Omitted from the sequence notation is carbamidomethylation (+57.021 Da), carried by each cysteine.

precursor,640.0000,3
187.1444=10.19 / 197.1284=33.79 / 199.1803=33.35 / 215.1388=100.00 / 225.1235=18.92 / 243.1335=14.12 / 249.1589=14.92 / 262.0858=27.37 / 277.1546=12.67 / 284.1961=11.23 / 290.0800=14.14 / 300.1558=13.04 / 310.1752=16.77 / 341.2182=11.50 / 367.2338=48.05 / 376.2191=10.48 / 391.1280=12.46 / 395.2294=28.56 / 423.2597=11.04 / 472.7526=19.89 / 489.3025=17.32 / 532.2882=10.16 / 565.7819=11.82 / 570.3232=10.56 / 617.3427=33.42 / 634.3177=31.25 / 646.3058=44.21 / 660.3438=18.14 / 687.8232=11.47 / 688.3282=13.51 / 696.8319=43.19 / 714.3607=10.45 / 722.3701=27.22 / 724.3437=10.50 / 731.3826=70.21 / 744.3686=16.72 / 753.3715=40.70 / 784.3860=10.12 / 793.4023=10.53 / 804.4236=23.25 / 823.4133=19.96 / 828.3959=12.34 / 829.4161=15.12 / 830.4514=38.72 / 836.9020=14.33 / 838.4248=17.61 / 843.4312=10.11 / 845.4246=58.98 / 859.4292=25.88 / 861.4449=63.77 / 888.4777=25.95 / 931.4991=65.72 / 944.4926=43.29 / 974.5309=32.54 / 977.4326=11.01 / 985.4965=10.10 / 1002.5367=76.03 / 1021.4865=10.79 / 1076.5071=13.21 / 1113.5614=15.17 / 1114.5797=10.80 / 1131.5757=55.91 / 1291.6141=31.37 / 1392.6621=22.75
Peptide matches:
#1 EIGLLTCEATVNGHLYK (99%)
PTMs: only the fixed ones; Molecular formula: C84H136N22O27S; Calculated monoisotopic mass: 1916.9666 Da; Bonds covered: 13 of 16; From protein: Vascular endothelial growth factor receptor 1 (FLT1, P17948); Location: 201-217; Residues the ladder does not order: E1-I2, G13-H14, Y16-K17
Labelled peaks: 215.1388 (a2), 225.1235 (b2-H2O), 243.1335 (b2), 249.1589 (int(LY-CO)), 262.0858 (int(TC)), 277.1546 (int(LY)), 284.1961 (int(IGL)), 290.0800 (int(CE)), 300.1558 (b3), 310.1752 (y2), 391.1280 (int(TCE)), 395.2294 (b4-H2O), 423.2597 (y3), 617.3427 (y5), 634.3177 (prec-NH3+++), 646.3058 (y11++), 687.8232 (y12-H2O++), 688.3282 (y12-NH3++), 696.8319 (y12++), 714.3607 (y6-NH3), 731.3826 (y6), 744.3686 (y13-H2O++), 753.3715 (y13++), 829.4161 (y15-H2O++), 830.4514 (y7), 838.4248 (y15++), 931.4991 (y8), 985.4965 (y9-NH3), 1002.5367 (y9), 1113.5614 (y10-H2O), 1131.5757 (y10), 1291.6141 (y11), 1392.6621 (y12)

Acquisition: The material is from Homo sapiens. Sample details: material: exosomes (extracellular vesicles) from AML blasts; clinical group: acute myeloid leukemia; method: LC-MS/MS, Q Exactive. Proteins were digested with trypsin. Fragmentation = HCD.